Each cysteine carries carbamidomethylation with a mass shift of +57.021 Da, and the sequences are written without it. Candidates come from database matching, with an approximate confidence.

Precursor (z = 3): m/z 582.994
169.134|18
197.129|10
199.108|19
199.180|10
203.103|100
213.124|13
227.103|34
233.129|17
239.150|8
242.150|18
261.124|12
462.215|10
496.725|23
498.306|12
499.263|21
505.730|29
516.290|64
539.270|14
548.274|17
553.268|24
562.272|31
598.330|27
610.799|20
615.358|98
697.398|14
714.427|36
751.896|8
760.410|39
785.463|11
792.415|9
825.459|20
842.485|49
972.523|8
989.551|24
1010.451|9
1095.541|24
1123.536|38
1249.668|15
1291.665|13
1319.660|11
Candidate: LQKQPYFGAVVGRVAN
Estimated confidence: 0.99
Mods: none; Elemental formula: C80H127N23O21; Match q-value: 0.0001; Protein's organism: Mus musculus; Residues whose order the peaks leave open: L1-Q2, K3-Q4, P5-Y6, G12-N16
Peak identities:
mz,ion
233.129,internal-PY-CO
242.150,b2
261.124,internal-PY
498.306,b4
499.263,y5-NH3
516.290,y5
598.330,y6-NH3
615.358,y6
697.398,y7-NH3
714.427,y7
785.463,y8
825.459,y9-NH3
842.485,y9
972.523,y10-NH3
989.551,y10
1249.668,y12

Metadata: Undigested sample; no protease applied. The mass spectrometer used for acquisition was Q Exactive.